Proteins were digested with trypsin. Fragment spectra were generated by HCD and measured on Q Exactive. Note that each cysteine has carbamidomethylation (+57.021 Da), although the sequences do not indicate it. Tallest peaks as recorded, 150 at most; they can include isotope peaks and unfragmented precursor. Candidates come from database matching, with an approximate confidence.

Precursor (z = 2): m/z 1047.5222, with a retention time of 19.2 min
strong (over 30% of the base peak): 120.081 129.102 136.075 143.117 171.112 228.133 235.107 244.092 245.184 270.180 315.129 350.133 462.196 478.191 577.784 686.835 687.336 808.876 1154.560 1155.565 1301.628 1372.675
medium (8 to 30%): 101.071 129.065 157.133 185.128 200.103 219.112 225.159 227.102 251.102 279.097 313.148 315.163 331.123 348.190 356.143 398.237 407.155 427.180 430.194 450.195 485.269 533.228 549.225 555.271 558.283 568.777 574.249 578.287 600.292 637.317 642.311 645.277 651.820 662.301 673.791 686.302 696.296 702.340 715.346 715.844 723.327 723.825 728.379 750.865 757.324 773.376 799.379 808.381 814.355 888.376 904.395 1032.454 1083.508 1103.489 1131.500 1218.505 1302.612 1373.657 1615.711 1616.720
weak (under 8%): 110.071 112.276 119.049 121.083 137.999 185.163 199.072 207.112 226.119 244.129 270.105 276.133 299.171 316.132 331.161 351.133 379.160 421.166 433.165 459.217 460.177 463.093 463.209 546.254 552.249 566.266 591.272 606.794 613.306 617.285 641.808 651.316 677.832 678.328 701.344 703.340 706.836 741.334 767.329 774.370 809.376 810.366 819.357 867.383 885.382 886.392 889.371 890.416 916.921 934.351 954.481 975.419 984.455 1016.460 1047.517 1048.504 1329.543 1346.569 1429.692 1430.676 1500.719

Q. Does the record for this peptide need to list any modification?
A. None to report.

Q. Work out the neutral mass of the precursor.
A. It comes to 2093.030 Da, via (m/z − 1.00728) × 2.

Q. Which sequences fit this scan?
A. GIVQSDKPEEAFAGADYALL
Reliability: confident

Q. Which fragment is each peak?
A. 101.071 imm Q, 120.081 imm F, 121.083 imm F iso1, 136.075 imm Y, 143.117 a2, 171.112 b2, 200.103 AGA internal, 244.092 GAD internal, 245.184 y2, 270.180 b3, 276.133 FAG internal, 313.148 SDK-18 internal, 315.129 AGAD internal, 315.163 VQS internal, 316.132 AGAD internal iso1, 331.123 QSD internal, 331.161 SDK internal, 348.190 YAL internal, 350.133 ADY internal, 351.133 ADY internal iso1, 356.143 PEE internal, 398.237 b4, 407.155 GADY internal, 421.166 ADYA internal, 427.180 PEEA internal, 459.217 QSDK internal, 485.269 b5, 568.777 b11-18^2, 574.249 PEEAF internal, 577.784 b11^2, 578.287 b11^2 iso1, 600.292 b6, 642.311 b12-18^2, 651.316 b12^2, 677.832 b13-18^2, 678.328 b13-18^2 iso1, 686.835 b13^2, 687.336 b13^2 iso1, 706.836 b14-17^2, 715.346 b14^2, 715.844 b14^2 iso1, 750.865 b15^2, 799.379 b16-18^2, 808.381 b16^2, 808.876 b16^2 iso1, 809.376 b16^2 iso2, 916.921 b18-17^2, 954.481 b9, 1047.517 prec^2, 1154.560 b11, 1155.565 b11 iso1, 1301.628 b12, 1372.675 b13, 1429.692 b14, 1500.719 b15

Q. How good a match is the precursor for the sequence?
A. Error in ppm: -0.9 (calculated m/z 1047.5231).

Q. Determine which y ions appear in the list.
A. y2.